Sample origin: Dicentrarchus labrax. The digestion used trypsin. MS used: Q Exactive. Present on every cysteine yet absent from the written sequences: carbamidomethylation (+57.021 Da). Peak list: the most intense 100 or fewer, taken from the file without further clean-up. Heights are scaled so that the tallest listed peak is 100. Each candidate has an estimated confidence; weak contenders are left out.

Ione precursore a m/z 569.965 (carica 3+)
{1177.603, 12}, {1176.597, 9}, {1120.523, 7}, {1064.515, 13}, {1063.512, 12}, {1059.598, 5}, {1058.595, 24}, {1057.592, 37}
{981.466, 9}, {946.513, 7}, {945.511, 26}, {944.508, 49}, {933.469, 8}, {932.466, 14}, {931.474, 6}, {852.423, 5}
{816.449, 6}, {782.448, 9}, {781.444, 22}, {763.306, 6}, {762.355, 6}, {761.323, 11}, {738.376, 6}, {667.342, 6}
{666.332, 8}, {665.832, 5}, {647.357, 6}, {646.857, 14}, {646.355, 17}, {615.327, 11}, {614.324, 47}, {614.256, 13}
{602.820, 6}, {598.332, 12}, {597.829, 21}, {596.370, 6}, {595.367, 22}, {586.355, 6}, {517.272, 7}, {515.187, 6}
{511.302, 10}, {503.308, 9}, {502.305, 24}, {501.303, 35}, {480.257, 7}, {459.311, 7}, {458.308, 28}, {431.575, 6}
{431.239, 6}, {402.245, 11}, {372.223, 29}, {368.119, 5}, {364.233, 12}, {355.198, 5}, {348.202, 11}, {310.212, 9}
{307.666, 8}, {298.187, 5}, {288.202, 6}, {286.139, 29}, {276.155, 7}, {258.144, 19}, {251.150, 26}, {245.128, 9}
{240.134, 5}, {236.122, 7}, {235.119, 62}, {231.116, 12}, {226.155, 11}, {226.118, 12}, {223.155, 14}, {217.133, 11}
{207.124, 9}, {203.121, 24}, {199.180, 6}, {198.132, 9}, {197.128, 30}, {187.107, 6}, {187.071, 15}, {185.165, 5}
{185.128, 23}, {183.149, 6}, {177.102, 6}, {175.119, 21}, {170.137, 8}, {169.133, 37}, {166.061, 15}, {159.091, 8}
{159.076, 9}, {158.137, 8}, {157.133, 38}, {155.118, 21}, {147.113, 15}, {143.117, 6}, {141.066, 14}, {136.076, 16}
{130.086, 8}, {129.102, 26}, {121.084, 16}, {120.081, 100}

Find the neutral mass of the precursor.
M = (m/z − 1.00728) × 3 = 1706.873 Da.

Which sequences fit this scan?
- LHIFPEDELPDNIR - very likely, 90%

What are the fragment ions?
120.081 immonium F | 121.084 immonium F iso1 | 175.119 y1 | 223.155 a2 | 251.150 b2 | 288.202 y2 | 307.666 y5++ | 355.198 y6-H2O++ | 364.233 b3 | 402.245 y3 | 511.302 b4 | 517.272 y4 | 614.324 y5 | 615.327 y5 iso1 | 852.423 b7 | 981.466 b8

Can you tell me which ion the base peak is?
The identity of the m/z 120.081 peak is immonium F: the immonium ion of phenylalanine.

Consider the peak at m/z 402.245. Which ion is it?
m/z 402.245 corresponds to y3, i.e. the last 3 residues (NIR), charge 1+.

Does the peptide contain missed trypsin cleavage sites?
No, none.